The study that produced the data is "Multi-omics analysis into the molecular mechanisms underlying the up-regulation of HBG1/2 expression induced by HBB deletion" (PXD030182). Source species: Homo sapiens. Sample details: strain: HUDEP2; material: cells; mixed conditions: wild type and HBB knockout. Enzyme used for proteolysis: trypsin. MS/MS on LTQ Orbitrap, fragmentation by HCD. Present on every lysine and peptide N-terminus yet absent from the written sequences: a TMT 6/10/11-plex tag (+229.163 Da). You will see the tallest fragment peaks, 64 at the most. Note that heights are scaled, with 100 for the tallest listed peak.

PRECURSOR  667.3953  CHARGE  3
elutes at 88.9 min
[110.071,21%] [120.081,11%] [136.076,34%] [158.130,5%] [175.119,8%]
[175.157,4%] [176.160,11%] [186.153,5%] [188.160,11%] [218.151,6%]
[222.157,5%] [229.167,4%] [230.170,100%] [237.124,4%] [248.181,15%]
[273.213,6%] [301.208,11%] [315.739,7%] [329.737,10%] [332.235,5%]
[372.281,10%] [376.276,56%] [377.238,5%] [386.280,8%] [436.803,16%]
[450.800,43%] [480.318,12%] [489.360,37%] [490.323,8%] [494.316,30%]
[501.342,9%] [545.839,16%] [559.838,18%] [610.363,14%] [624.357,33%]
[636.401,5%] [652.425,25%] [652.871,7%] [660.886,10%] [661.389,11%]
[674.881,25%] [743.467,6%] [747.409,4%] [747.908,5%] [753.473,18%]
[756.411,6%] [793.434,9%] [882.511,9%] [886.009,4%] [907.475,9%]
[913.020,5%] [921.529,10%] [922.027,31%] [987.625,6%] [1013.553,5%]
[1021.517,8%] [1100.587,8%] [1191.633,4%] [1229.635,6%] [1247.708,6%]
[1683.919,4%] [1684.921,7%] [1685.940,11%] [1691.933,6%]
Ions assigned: [(136.076, "imm Y"), (230.170, "tag ion"), (273.213, "a1"), (301.208, "b1"), (329.737, "b2²⁺"), (376.276, "y1"), (377.238, "y4²⁺"), (386.280, "b3²⁺"), (450.800, "b4²⁺"), (489.360, "y2"), (494.316, "b5²⁺"), (559.838, "b6²⁺"), (624.357, "b7²⁺"), (652.425, "y3"), (661.389, "p-H2O³⁺"), (674.881, "b8²⁺"), (747.409, "b9-H2O²⁺"), (747.908, "b9-NH3²⁺"), (753.473, "y4"), (756.411, "b9²⁺"), (882.511, "y5"), (987.625, "b5"), (1013.553, "y6"), (1100.587, "y7"), (1229.635, "y8"), (1247.708, "b7")]
Ranking:
1) AKLESMETYLK, probability 99%
Chemical formula: C82[13C]12H157N16[15N]3O25S
Calculated mass: 1999.1632 Da
Bond coverage: 10 of 10
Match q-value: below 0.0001
From protein: Iron-responsive element-binding protein 2 (IREB2, P48200)
Residues: 403-413
Organism: Homo sapiens
Observed mass: 1999.164 Da